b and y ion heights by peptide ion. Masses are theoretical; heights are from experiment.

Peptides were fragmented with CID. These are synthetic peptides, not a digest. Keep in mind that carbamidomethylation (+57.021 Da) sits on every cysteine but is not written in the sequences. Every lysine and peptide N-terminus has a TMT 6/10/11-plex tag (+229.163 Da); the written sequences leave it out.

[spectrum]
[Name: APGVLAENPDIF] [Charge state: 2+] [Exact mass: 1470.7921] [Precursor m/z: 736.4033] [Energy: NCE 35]
301.207,"166" [b1+]
491.250,"610" [y4+]
554.350,"277" [b4+]
605.293,"277" [y5+]
667.434,"333" [b5+]
805.373,"55" [y7+]
867.514,"500" [b7+]
918.457,"166" [y8+]
981.557,"999" [b8+]
1078.609,"111" [b9+]
1171.599,"111" [y11+]
1193.636,"166" [b10+]

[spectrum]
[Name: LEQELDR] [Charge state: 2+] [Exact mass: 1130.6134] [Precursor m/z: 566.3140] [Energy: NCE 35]
175.119,"240" [y1+]
290.146,"20" [y2+]
343.254,"120" [b1+]
403.230,"270" [y3+]
472.297,"300" [b2+]
532.273,"30" [y4+]
600.355,"160" [b3+]
660.331,"180" [y5+]
729.398,"559" [b4+]
789.374,"180" [y6+]
842.482,"210" [b5+]
957.509,"999" [b6+]

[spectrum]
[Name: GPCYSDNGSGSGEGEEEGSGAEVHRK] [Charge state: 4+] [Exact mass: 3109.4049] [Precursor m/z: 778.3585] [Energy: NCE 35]
287.192,"20" [b1+]
335.222,"10" [y3++]
376.276,"40" [y1+]
384.244,"10" [b2+]
384.756,"20" [y4++]
449.277,"10" [y5++]
476.586,"10" [y11+++]
484.796,"30" [y6++]
513.306,"170" [y7++]
519.600,"20" [y12+++]
532.377,"30" [y2+]
538.608,"30" [y13+++]
544.275,"140" [b3+]
556.822,"110" [y8++]
581.622,"20" [y14+++]
585.333,"490" [y9++]
600.629,"180" [y15+++]
629.640,"120" [y16+++]
648.647,"170" [y17+++]
649.854,"250" [y10++]
669.436,"40" [y3+]
677.657,"150" [y18+++]
696.665,"220" [y19+++]
707.338,"240" [b4+]
714.376,"849" [y11++]
734.679,"250" [y20+++]
794.370,"100" [b5+]
802.032,"40" [y22+++]
807.408,"999" [y13++]
871.929,"190" [y14++]
897.547,"30" [y5+]
900.440,"529" [y15++]
909.397,"110" [b6+]
942.081,"10" [y25+++]
943.956,"230" [y16++]
968.584,"10" [y6+]
972.466,"470" [y17++]
1015.982,"110" [y18++]
1023.440,"110" [b7+]
1025.605,"40" [y7+]
1044.493,"70" [y19++]
1080.462,"80" [b8+]
1101.515,"40" [y20++]
1159.028,"20" [y21++]
1167.494,"110" [b9+]
1169.659,"20" [y9+]
1202.544,"10" [y22++]
1224.515,"60" [b10+]
1311.547,"50" [b11+]
1368.569,"20" [b12+]
1497.611,"20" [b13+]

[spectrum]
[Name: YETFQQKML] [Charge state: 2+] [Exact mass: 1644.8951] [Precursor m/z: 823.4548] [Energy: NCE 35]
393.234,"120" [b1+]
522.276,"270" [b2+]
562.820,"10" [y7++]
620.400,"130" [y3+]
623.324,"100" [b3+]
627.342,"10" [y8++]
692.387,"999" [b7++]
748.459,"170" [y4+]
757.908,"829" [b8++]
770.392,"100" [b4+]
876.517,"140" [y5+]
898.451,"120" [b5+]
1023.586,"140" [y6+]
1026.509,"120" [b6+]
1124.634,"250" [y7+]
1253.676,"170" [y8+]

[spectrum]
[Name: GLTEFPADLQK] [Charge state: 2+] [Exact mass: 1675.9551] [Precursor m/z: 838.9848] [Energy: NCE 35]
287.192,"60" [b1+]
376.276,"230" [y1+]
400.276,"120" [b2+]
501.323,"120" [b3+]
504.334,"80" [y2+]
617.418,"999" [y3+]
630.366,"609" [b4+]
732.445,"100" [y4+]
777.434,"589" [b5+]
803.482,"50" [y5+]
874.487,"20" [b6+]
900.535,"809" [y6+]
945.524,"70" [b7+]
1047.604,"360" [y7+]
1060.551,"829" [b8+]
1173.635,"60" [b9+]
1176.646,"110" [y8+]
1277.694,"150" [y9+]
1301.694,"100" [b10+]
1390.778,"30" [y10+]

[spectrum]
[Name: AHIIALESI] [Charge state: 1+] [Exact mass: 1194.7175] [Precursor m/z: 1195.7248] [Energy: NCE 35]
438.266,"170" [b2+]
551.350,"320" [b3+]
664.434,"420" [b4+]
735.471,"549" [b5+]
848.556,"619" [b6+]
895.525,"70" [y8+]
977.598,"999" [b7+]
1064.630,"380" [b8+]

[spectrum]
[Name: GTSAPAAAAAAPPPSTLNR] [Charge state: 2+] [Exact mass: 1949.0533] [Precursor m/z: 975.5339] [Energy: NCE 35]
388.239,"40" [b2+]
475.271,"100" [b3+]
476.764,"20" [y9++]
546.308,"210" [b4+]
643.361,"20" [b5+]
687.378,"40" [y6+]
714.398,"90" [b6+]
784.431,"100" [y7+]
785.435,"170" [b7+]
856.473,"170" [b8+]
881.484,"999" [y8+]
927.510,"220" [b9+]
952.521,"210" [y9+]
998.547,"310" [b10+]
1023.558,"130" [y10+]
1069.584,"729" [b11+]
1094.595,"140" [y11+]
1165.632,"130" [y12+]
1166.637,"60" [b12+]
1236.670,"70" [y13+]
1307.707,"30" [y14+]
1404.759,"400" [y15+]
1475.797,"50" [y16+]
1562.828,"40" [y17+]
1663.876,"10" [y18+]
1775.949,"10" [b18+]

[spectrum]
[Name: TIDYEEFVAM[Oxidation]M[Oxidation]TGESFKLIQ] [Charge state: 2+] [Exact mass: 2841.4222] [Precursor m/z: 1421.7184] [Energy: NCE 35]
559.329,"193" [b3+]
722.392,"32" [b4+]
730.502,"32" [y4+]
773.396,"32" [y11++]
851.435,"129" [b5+]
877.571,"64" [y5+]
931.983,"32" [y14++]
964.603,"161" [y6+]
980.477,"129" [b6+]
1061.026,"64" [y16++]
1093.646,"97" [y7+]
1127.546,"193" [b7+]
1142.558,"32" [y17++]
1150.667,"193" [y8+]
1200.071,"32" [y18++]
1226.614,"354" [b8+]
1235.600,"290" [b17++]
1251.715,"161" [y9+]
1256.613,"32" [y19++]
1292.142,"322" [b18++]
1297.651,"387" [b9+]
1348.684,"999" [b19++]
1398.750,"161" [y10+]
1444.687,"129" [b10+]
1545.785,"129" [y11+]
1591.722,"32" [b11+]
1616.823,"129" [y12+]
1692.770,"64" [b12+]
1715.891,"64" [y13+]
1862.959,"64" [y14+]
1878.834,"97" [b14+]
1992.002,"64" [y15+]

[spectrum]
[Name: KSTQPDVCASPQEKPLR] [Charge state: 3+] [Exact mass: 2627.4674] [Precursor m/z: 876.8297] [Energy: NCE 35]
371.760,"230" [y4++]
385.256,"90" [y3+]
388.258,"30" [b3++]
436.282,"20" [y5++]
452.287,"150" [b4++]
500.813,"20" [b5++]
548.837,"260" [y7++]
558.327,"609" [b6++]
587.428,"140" [b1+]
592.353,"140" [y8++]
607.861,"230" [b7++]
627.872,"90" [y9++]
674.460,"90" [b2+]
687.876,"300" [b8++]
707.887,"80" [y10++]
723.395,"180" [b9++]
742.514,"180" [y4+]
757.422,"999" [y11++]
766.911,"310" [b10++]
775.508,"60" [b3+]
814.935,"40" [y12++]
815.437,"10" [b11++]
863.461,"170" [y13++]
903.566,"280" [b4+]
927.491,"30" [y14++]
943.988,"40" [b13++]
978.015,"30" [y15++]
999.615,"30" [y6+]
1000.619,"10" [b5+]
1021.531,"80" [y16++]
1096.668,"450" [y7+]
1115.646,"679" [b6+]
1122.617,"240" [b14++]
1171.143,"20" [b15++]
1183.700,"200" [y8+]
1214.714,"100" [b7+]
1227.685,"320" [b16++]
1254.737,"140" [y9+]
1374.745,"30" [b8+]
1414.767,"110" [y10+]
1445.782,"40" [b9+]
1513.836,"140" [y11+]
1532.814,"80" [b10+]
1725.916,"90" [y13+]
1886.968,"80" [b13+]